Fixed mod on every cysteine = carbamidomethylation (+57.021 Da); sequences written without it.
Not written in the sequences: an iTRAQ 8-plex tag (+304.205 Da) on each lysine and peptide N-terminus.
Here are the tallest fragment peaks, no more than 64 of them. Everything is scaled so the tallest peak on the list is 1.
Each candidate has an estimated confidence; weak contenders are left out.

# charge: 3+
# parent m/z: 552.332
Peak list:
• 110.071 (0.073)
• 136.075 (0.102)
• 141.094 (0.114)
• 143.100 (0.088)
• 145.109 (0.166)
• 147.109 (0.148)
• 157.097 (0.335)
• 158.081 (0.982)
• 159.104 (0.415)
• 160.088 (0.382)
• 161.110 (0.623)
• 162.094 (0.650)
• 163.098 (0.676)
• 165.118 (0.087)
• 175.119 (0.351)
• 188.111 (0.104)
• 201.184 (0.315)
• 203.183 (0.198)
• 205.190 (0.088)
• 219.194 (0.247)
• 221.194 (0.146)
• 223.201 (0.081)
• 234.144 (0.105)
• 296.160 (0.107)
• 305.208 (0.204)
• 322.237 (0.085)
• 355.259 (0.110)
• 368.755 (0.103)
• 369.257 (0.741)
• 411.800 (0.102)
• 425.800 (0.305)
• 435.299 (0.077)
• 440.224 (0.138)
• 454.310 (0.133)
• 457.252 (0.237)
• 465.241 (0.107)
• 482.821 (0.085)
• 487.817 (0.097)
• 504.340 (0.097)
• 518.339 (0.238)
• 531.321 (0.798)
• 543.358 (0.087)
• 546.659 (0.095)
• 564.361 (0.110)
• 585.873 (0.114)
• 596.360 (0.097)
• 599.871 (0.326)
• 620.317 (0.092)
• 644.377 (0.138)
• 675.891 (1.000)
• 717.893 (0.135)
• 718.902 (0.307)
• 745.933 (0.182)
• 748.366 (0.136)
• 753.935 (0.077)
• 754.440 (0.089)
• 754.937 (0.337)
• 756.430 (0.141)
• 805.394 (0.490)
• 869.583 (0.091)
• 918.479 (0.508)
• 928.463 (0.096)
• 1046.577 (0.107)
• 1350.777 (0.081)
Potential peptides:
1. KLGGAYPGQR	0.99
Formula: C60[13C]14H123N21[15N]2O19
Matched intensity: 26%
Species: Phaeodactylum tricornutum
Order not fixed by the main ion series: P7-Q9
Fragment assignments:
immonium Y: 136.075
y1: 175.119
b1(2+): 369.257
b2(2+): 425.800
y4-NH3: 440.224
b3(2+): 454.310
y4: 457.252
b4(2+): 482.821
b5(2+): 518.339
prec-NH3(3+): 546.659
b6(2+): 599.871
y5: 620.317
y7: 748.366
y8: 805.394
y9: 918.479

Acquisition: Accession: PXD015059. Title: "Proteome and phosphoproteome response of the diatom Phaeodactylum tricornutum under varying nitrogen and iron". Sample: Phaeodactylum tricornutum. Experimental condition: material: cells. The proteins underwent trypsin digestion. For these measurements the instrument was LTQ Orbitrap Velos.